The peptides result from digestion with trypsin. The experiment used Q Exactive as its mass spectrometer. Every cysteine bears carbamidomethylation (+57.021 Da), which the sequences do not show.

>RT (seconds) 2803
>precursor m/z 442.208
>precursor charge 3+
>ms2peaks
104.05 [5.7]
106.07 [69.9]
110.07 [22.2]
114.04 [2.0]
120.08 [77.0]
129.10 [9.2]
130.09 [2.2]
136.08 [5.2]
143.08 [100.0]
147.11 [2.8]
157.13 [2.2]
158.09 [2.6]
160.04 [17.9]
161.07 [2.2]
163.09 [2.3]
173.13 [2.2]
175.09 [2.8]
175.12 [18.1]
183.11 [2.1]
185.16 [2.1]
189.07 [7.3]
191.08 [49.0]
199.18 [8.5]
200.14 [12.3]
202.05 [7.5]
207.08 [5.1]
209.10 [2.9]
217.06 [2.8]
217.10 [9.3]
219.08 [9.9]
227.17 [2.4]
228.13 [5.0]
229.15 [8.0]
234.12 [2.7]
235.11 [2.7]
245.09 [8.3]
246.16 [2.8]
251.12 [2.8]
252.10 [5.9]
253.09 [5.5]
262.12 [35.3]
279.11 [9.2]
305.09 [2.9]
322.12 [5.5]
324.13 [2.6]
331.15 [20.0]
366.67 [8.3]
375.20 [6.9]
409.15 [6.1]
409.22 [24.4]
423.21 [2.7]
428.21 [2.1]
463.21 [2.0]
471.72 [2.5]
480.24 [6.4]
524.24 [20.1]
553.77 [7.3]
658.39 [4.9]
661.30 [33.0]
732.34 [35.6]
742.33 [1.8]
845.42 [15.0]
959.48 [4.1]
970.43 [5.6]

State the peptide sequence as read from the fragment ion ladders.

The precursor appears at m/z 442.208 with charge 3+; its neutral mass is 1323.602 Da.

With water plus a proton (19.018) as the starting point, the y ladder from the C-terminus reads:
y1 175.12: +156.10 = R
y2 246.16: +71.04 = A
y3 409.22: +163.06 = Y
y4 524.24: +115.02 = D
y5 661.30: +137.06 = H
y6 732.34: +71.04 = A
y7 845.42: +113.08 = L/I
Final y -> MH+: 479.19 = an unresolved gap

What the steps support is {479.19}LAHDYAR; they leave the rest open. Mass does not tell L from I, so L stands for either.

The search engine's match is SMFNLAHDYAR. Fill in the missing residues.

The gap of 479.19 is SMFN, calculated 479.184.
Peptide mass: 1323.603 Da (calculated).

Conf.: 0.99
Interpreted peaks:
175.12	y_1 +R
246.16	y_2 +A
409.22	y_3 +Y
524.24	y_4 +D
661.30	y_5 +H
331.15	y_5^2
732.34	y_6 +A
366.67	y_6^2
845.42	y_7 +L
423.21	y_7^2
480.24	y_8^2 +N
553.77	y_9^2 +F
219.08	b_2 +SM
158.09	y_1-NH3
471.72	y_8-NH3^2
191.08	a_2
200.14	internal NL-CO
209.10	internal AH
228.13	internal NL
234.12	internal FN-CO
235.11	internal YA
251.12	internal MF-CO
253.09	internal HD
262.12	internal FN
279.11	internal MF
324.13	internal AHD
375.20	internal FNL
104.05	imm M
110.07	imm H
120.08	imm F
136.08	imm Y